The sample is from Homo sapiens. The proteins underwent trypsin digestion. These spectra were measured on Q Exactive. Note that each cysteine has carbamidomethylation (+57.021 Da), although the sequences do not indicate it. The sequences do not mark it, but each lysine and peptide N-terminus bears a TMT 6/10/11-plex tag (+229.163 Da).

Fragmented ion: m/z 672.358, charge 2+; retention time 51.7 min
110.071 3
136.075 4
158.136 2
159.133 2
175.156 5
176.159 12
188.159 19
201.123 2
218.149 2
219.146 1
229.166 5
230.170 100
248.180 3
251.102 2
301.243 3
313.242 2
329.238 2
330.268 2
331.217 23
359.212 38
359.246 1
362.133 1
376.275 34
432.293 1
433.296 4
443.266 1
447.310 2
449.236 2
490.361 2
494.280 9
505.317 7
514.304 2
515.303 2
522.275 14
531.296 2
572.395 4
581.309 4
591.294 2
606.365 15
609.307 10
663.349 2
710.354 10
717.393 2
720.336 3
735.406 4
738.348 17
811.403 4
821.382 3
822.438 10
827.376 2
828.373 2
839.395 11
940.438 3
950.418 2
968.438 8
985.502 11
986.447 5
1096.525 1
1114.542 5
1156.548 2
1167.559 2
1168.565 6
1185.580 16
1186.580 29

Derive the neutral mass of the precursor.
With 1.00728 as the proton mass, (m/z − 1.00728) × 2 = 1342.701 Da.

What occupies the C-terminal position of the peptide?
Residue: lysine (K).

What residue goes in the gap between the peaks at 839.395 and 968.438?
A gap of 129.043 fits glutamate (E), residue mass 129.043.

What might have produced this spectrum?
EYSETEK
Confidence: very strong

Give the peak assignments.
  230.170 whole tag
  359.212 b1
  376.275 y1
  331.217 a1
  738.348 b4
  606.365 y3
  522.275 b2
  839.395 b5
  985.502 y6
  822.438 y5
  609.307 b3
  710.354 a4
  494.280 a2
  968.438 b6
  505.317 y2
  581.309 a3
  735.406 y4
  811.403 a5
  136.075 immonium Y
  821.382 b5-H2O
  720.336 b4-H2O
  940.438 a6
  717.393 y4-H2O
  251.102 internal-YS
  591.294 b3-H2O
  663.349 prec-H2O 2+
  359.246 y1-NH3

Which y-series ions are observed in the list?
y1, y2, y3, y4, y5 and y6.

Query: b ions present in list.
b1, b2, b3, b4, b5 and b6.

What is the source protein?
Multidrug resistance-associated protein 1 (ABCC1, P33527), residues 1266 to 1272.